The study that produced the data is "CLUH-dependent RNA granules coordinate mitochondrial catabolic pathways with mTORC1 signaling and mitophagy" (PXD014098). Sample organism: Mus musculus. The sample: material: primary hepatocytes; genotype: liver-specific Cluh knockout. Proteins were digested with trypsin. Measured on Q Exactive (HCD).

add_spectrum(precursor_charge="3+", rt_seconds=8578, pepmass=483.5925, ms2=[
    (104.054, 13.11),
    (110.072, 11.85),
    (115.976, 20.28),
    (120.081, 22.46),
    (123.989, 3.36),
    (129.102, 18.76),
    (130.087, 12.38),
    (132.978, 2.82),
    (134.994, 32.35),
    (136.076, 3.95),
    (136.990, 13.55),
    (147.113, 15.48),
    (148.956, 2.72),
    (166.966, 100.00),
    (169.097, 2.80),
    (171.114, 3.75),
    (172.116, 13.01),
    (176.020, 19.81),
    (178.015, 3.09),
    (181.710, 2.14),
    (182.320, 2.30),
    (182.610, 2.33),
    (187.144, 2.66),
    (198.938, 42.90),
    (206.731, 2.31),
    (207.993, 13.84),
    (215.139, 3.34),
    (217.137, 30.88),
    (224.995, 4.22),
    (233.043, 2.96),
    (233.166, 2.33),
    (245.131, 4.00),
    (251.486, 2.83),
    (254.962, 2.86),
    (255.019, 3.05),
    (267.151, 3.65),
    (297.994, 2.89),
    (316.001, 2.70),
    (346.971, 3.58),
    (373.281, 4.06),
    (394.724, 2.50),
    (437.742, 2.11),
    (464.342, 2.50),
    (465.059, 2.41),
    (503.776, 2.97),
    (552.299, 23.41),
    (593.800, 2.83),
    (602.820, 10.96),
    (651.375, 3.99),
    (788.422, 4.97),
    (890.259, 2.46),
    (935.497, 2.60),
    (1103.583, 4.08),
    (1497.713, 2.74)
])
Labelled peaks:
147.113,y1
373.281,y3
187.144,y3^2
651.375,y5
788.422,y6
394.724,y6^2
935.497,y7
503.776,y8^2
1103.583,y9
552.299,y9^2
602.820,y10^2
245.131,b2
129.102,y1-H2O
130.087,y1-NH3
217.137,a2
104.054,immonium M
110.072,immonium H
120.081,immonium F
136.076,immonium Y
Call: MLTPAFHYDILK
Estimated confidence: 0.99
Modifications: none | Molecular formula: C69H105N15O17S | Bond coverage: 8 of 11 | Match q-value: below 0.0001 | Measured neutral mass: 1447.756 Da | Order not shown by the fragments: M1-L2, Y8-D9